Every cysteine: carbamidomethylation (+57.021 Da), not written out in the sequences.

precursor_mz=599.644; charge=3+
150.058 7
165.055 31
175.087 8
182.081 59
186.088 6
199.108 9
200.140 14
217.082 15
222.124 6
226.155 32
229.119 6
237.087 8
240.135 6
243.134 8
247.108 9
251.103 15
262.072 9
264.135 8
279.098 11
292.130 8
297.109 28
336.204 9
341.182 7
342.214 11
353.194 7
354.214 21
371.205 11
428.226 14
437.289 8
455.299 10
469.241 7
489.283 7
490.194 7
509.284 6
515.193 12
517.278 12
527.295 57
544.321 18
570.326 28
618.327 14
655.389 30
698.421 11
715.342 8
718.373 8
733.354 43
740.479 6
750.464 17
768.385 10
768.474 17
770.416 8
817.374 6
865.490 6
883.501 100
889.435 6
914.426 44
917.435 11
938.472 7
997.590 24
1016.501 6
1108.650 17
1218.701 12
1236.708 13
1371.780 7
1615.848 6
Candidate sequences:
#1 GGAKGGVKIDPKQYTDY: firm
Calculated mass: 1795.9105 Da; Share of listed intensity explained: 68%; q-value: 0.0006; Protein: Glutamate dehydrogenase (gdh-1, Q23621); Residues: 158-174; Taxon: Caenorhabditis elegans; Observed mass: 1795.910 Da; Residues whose order the peaks leave open: G1-A3, K4-G5, Y14-T15
Assignments: 182.081 [y1], 186.088 [b3], 200.140 [int(AK)], 217.082 [int(TD)], 226.155 [int(PK)], 229.119 [int(ID)], 264.135 [int(QY-CO)], 279.098 [y2-H2O], 292.130 [int(QY)], 297.109 [y2], 341.182 [int(DPK)], 342.214 [int(KGGV)], 353.194 [b5-H2O], 354.214 [int(PKQ)], 371.205 [b5], 428.226 [b6], 469.241 [int(DPKQ)], 509.284 [b7-H2O], 517.278 [int(PKQY)], 527.295 [b7], 618.327 [int(PKQYT)], 655.389 [b8], 733.354 [int(PKQYTD)], 740.479 [a9], 750.464 [b9-H2O], 768.474 [b9], 817.374 [y6], 865.490 [b10-H2O], 883.501 [b10], 914.426 [y7], 1108.650 [b12], 1218.701 [b13-H2O], 1236.708 [b13], 1615.848 [b16]

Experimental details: This sample is of Caenorhabditis elegans origin. Protein cleavage by chymotrypsin.